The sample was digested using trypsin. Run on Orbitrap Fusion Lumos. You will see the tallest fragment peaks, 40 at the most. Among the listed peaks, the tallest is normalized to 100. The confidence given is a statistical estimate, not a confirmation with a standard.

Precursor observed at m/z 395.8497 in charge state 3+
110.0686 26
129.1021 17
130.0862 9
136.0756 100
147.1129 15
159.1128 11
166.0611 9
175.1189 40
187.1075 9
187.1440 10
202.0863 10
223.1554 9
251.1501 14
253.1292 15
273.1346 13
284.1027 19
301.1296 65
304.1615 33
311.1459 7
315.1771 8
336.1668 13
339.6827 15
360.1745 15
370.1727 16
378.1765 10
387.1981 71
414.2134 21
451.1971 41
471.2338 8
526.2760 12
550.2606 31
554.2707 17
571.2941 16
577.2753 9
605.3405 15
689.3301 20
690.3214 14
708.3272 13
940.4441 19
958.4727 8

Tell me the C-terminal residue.
R, that is, arginine.

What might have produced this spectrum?
1) YHLGTYM[Oxidation]ER (0.99)

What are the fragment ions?
mz,ion
136.0756,Imm-Y
175.1189,y1
223.1554,int HL-CO
251.1501,int HL
273.1346,a2
301.1296,b2
304.1615,y2
387.1981,y3-CH4SO
414.2134,b3
451.1971,y3
471.2338,b4
550.2606,y4-CH4SO
554.2707,b5-H2O
708.3272,y6-CH4SO
958.4727,y8-CH4SO

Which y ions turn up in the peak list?
y1, y2 and y3.

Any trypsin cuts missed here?
No.

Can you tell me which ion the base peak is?
m/z 136.0756: Imm-Y, the immonium ion of tyrosine.